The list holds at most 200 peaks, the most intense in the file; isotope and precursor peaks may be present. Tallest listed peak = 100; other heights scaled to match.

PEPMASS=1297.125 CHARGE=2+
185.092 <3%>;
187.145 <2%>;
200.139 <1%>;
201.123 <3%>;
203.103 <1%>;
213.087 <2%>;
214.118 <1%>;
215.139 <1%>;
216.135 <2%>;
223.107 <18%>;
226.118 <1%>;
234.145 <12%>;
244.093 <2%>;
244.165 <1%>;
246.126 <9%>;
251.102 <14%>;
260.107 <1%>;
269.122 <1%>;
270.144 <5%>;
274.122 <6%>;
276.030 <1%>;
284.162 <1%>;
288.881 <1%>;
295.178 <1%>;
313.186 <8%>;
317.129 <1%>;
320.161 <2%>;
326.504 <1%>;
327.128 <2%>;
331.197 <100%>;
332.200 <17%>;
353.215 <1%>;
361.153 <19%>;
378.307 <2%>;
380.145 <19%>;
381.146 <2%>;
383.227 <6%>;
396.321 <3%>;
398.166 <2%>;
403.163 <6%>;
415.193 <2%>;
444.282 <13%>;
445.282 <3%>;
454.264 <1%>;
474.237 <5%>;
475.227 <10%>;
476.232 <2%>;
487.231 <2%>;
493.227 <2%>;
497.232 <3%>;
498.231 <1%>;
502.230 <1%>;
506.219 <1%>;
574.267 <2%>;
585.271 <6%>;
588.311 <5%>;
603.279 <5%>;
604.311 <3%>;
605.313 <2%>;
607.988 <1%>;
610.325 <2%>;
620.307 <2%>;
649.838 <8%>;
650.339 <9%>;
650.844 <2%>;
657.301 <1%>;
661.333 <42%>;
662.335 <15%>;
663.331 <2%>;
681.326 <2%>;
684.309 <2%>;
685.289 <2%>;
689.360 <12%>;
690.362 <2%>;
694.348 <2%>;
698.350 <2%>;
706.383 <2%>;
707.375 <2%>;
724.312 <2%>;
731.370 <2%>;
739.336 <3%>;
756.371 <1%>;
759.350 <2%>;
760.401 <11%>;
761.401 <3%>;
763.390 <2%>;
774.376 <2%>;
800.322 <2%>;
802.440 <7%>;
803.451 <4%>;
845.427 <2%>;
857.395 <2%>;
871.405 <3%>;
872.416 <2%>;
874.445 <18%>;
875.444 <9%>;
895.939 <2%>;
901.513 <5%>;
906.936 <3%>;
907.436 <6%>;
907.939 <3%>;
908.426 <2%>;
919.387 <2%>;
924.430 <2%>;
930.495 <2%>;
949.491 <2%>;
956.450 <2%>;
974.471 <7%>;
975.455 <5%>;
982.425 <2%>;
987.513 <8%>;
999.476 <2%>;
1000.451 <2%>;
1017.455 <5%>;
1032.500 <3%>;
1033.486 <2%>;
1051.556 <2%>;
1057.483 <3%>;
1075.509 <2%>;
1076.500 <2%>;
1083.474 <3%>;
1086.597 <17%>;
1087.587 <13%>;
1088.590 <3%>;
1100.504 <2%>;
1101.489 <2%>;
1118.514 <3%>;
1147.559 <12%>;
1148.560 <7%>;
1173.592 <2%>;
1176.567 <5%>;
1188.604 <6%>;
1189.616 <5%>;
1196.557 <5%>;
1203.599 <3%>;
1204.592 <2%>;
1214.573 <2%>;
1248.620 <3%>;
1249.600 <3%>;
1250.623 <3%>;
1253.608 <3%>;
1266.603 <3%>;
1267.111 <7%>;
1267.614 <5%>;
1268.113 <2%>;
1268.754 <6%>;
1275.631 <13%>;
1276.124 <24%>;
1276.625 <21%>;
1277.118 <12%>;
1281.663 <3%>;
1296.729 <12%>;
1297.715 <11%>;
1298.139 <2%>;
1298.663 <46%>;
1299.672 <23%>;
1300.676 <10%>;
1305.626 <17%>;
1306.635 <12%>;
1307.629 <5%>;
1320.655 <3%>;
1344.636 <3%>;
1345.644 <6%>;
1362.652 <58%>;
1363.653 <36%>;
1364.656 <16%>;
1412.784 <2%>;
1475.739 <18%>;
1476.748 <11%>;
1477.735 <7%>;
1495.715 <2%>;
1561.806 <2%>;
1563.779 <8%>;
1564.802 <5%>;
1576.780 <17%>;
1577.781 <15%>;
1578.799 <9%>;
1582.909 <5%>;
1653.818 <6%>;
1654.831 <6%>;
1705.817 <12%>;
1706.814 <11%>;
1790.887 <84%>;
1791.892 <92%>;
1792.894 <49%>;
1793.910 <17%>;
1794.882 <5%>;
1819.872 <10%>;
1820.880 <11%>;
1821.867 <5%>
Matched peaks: 331.197: y3, 1362.652: y13, 661.333: y6, 1363.653: y13 iso1, 361.153: b3, 1475.739: y14, 874.445: y8, 1305.626: y12, 332.200: y3 iso1, 1576.780: y15, 1364.656: y13 iso2, 662.335: y6 iso1, 1577.781: y15 iso1, 444.282: y4, 234.145: y2, 1306.635: y12 iso1, 1147.559: y10, 1705.817: y16, 1706.814: y16 iso1, 1476.748: y14 iso1, 1820.880: y17 iso1, 760.401: y7, 1819.872: y17, 875.444: y8 iso1, 246.126: int(C[+57.0215]I-CO), 313.186: y3-H2O, 1148.560: y10 iso1, 403.163: int(C[+57.0215]IE), 274.122: int(C[+57.0215]I), 585.271: b5-H2O, 1345.644: b12, 474.237: b4, 603.279: b5, 1307.629: y12 iso2, 1017.455: b8, 201.123: b2, 185.092: int(PS), 604.311: y5, 1118.514: b9, 445.282: y4 iso1, 761.401: y7 iso1, 871.405: b7-NH3, 1344.636: y13-H2O, 1214.573: b10-NH3, 1100.504: b9-H2O, 774.376: b6, 1101.489: b9-NH3, 872.416: b7-NH3 iso1, 574.267: int(C[+57.0215]IEK[+43.0058]), 908.426: b16-H2O++, 487.231: int(C[+57.0215]LNV), 244.093: int(NE), 187.145: int(TL-CO), 415.193: int(EK[+43.0058]N), 605.313: y5 iso1, 216.135: y2-H2O, 756.371: b6-H2O, 317.129: int(VGC[+57.0215]), 502.230: int(VC[+57.0215]IE), 215.139: int(TL), 214.118: int(NV), 260.107: int(VC[+57.0215])
Proposed peptides:
#1 TVC[+57.0215]IEK[+43.0058]NETLGGTC[+57.0215]LNVGC[+57.0215]IPSK (prob. 99%)
Order not fixed by the main ion series: T1-V2, C14-L15, S22-K23

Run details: Taxonomy: Homo sapiens. For digestion, trypsin was used. The fragments were produced by HCD.